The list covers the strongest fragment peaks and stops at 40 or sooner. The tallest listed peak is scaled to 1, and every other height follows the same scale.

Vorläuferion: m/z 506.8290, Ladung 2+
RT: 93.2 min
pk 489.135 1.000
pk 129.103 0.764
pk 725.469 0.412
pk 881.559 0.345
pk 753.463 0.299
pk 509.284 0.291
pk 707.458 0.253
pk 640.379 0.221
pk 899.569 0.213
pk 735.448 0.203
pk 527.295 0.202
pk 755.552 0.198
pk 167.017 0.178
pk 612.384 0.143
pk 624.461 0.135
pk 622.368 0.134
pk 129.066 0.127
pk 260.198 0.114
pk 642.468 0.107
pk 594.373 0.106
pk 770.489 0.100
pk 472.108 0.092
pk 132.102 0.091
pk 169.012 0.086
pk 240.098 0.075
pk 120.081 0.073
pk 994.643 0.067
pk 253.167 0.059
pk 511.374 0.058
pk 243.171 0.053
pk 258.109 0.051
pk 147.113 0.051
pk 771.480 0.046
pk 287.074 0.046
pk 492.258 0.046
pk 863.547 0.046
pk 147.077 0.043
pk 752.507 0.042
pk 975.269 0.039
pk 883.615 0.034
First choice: EQLRLLKI
Match confidence: 99%
Modified residues: none; Molecular formula: C46H85N13O12; Precursor mass error: -0.6 ppm; Share of listed intensity explained: 46%; From protein: Guanylate-binding protein 4 (GBP4, Q96PP9); Taxon: Homo sapiens; Measured neutral mass: 1011.643 Da; Residues whose order the peaks leave open: none
Annotation: a6 725.469, b7 881.559, b6 753.463, b4-H2O 509.284, b5 640.379, b6-H2O 735.448, b4 527.295, y6 755.552, a5 612.384, b5-H2O 622.368, y2 260.198, y5 642.468, y1 132.102, b2-H2O 240.098, internal RLLK 511.374, y2-NH3 243.171, b2 258.109, b7-H2O 863.547, y7 883.615

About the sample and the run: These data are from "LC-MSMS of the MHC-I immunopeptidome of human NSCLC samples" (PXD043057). Taxon: Homo sapiens. The sample: material: lung tumor tissue; clinical group: non-small cell lung carcinoma; extract: MHC class I immunoprecipitation (W6/32), eluted peptides. Enzyme field: none; sample not digested. The instrument was orbitrap.